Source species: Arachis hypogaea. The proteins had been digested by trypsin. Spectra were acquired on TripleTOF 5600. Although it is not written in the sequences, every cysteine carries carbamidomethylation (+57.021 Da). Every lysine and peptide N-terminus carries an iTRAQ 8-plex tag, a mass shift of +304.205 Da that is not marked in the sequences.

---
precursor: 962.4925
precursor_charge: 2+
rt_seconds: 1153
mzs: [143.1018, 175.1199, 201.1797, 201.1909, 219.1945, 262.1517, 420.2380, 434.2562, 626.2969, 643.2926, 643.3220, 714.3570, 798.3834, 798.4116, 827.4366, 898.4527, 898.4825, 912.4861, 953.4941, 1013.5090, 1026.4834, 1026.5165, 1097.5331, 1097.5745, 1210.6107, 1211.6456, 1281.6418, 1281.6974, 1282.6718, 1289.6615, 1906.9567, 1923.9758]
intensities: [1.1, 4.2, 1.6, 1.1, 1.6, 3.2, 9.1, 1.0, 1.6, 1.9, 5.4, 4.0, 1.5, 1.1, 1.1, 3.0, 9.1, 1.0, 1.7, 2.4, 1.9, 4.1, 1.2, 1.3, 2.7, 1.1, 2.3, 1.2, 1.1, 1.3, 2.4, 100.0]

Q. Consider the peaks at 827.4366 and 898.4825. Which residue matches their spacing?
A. The step is 71.0459; alanine (A) has residue mass 71.0371 and matches it.

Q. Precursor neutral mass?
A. Applying (m/z − 1.00728) × 2 yields 1922.970 Da.

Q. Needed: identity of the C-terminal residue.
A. R = arginine.

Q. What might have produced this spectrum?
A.
1. DGGTYIDAIAPGGAADR	99%

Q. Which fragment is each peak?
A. [(1923.98, "parent"), (898.48, "y10"), (420.24, "b1"), (643.32, "y7"), (175.12, "y1"), (1026.52, "b7"), (714.36, "y8"), (1210.61, "b9"), (1013.51, "y11"), (1281.64, "b10"), (953.49, "parent-H2O^2"), (626.30, "y7-NH3"), (798.38, "b5"), (1289.66, "y13"), (1097.53, "b8"), (827.44, "y9")]

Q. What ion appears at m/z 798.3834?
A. m/z 798.3834 is labelled b5, which refers to the first 5 residues (DGGTY), charge 1+.

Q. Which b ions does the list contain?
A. b1, b5, b7, b8, b9 and b10.

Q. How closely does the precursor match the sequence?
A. Referenced to the computed m/z of 962.4893, the error is +3.3 ppm.

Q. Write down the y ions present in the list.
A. y1, y7, y8, y9, y10, y11 and y13.